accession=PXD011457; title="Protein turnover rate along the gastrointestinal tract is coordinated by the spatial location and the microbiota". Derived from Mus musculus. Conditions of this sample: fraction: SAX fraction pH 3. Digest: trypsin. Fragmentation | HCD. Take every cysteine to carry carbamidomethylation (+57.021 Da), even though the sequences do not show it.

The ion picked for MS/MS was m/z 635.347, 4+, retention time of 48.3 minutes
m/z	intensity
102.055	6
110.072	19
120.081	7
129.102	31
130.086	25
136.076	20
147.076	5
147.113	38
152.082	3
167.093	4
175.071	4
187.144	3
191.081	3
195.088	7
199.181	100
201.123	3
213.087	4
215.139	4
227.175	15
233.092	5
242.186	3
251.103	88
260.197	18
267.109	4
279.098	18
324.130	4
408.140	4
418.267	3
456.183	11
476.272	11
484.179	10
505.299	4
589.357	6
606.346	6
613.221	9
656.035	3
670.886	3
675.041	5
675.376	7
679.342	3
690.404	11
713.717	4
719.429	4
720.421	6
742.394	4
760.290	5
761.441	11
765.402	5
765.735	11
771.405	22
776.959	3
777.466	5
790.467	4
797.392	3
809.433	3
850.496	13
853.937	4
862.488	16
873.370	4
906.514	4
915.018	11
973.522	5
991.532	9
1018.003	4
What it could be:
- LISSDGHEFIVKREHALTSGTIK, probability 99%
Elemental formula: C112H184N32O35
Calculated monoisotopic mass: 2537.3602 Da
Matched intensity: 58%
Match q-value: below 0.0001
Source protein: Elongin-C (Eloc, P83940)
Observed mass: 2537.359 Da
Order taken from the database: S4-D5, K12-H15, G20-T21
Labelled peaks: {"E immonium": 102.055, "H immonium": 110.072, "F immonium": 120.081, "y1-H2O": 129.102, "y1-NH3": 130.086, "SS-CO internal": 147.076, "y1": 147.113, "GH-CO internal": 167.093, "SS internal": 175.071, "LT-CO internal": 187.144, "GH internal": 195.088, "a2": 199.181, "y4-NH3 2+": 201.123, "LT internal": 215.139, "b2": 227.175, "y2-H2O": 242.186, "y2": 260.197, "HE internal": 267.109, "GHE internal": 324.130, "y4": 418.267, "y5": 505.299, "y6": 606.346, "y17 3+": 656.035, "y12 2+": 670.886, "y18 3+": 675.041, "y18 3+ 13C": 675.376, "y7": 719.429, "y13 2+": 720.421, "y20 3+": 742.394, "y21 3+": 771.405, "y14 2+": 776.959, "y14 2+ 13C": 777.466, "y8": 790.467, "y15 2+": 850.496, "y16 2+": 915.018}
Looks chimeric with: DYETATLSEIK, charge 2, m/z 635.31; its peaks: b2 279.098, b3 408.140, y4 476.272, y5 589.357, y6 690.404, y7 761.441, y8 862.488, y9 991.532